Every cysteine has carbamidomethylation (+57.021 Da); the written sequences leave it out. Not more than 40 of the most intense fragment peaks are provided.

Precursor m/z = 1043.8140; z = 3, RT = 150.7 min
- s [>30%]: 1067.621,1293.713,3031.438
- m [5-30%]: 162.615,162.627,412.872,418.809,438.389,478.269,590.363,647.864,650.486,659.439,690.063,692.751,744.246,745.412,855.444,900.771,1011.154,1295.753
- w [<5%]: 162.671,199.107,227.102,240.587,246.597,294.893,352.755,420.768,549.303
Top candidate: DDLS(ph)DRS(ph)DDGFVLAGLPEPPKPVAPSFK - 60%
Observed mass: 3128.420 Da
What each peak is: {"199.107": "internal-PE-CO", "227.102": "internal-PE", "478.269": "y(4)", "549.303": "y(5)", "590.363": "internal-PPKPVA", "692.751": "b(12)-H3PO4^2", "745.412": "y(7)", "1011.154": "precursor-H3PO4^3", "1067.621": "y(10)", "1293.713": "y(12)"}

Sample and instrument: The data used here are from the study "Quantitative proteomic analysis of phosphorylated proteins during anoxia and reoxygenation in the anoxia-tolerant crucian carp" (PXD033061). The biological material was derived from Carassius carassius. Sample details: material: brain; extract: phosphopeptides (TiO2 enrichment). The peptides come from proteins digested with trypsin. Instrument used: Q Exactive.